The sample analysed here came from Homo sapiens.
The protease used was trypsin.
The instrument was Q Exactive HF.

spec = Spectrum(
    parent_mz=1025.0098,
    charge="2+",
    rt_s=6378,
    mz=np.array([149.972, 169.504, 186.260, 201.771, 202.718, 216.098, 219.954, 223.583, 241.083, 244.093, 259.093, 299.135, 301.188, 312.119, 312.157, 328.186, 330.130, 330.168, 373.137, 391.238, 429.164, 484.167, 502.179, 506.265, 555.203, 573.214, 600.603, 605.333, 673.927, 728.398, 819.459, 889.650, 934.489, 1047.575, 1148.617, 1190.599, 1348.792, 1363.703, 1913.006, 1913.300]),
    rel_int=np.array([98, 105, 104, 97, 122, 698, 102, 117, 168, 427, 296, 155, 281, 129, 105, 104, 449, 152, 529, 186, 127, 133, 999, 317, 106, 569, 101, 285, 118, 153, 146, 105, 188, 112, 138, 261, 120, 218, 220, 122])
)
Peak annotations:
y3	391.238
y4	506.265
y5	605.333
y7	819.459
y8	934.489
y9	1047.575
y10	1148.617
y12	1363.703
b2	244.093
b3	373.137
b4	502.179
b5	573.214
b4-H2O	484.167
b5-H2O	555.203
a2	216.098
int(EE-H2O)	241.083
int(EE)	259.093
int(AEE-H2O)	312.119
int(TID-H2O)	312.157
int(IVD)	328.186
int(AEE)	330.130
int(TID)	330.168
Call: (+57.02)-DAEEAISQTIDTIVDMIK, probability 0.65; D(+57.02)AEEAISQTIDTIVDMIK, probability 0.05
Localization is not certain.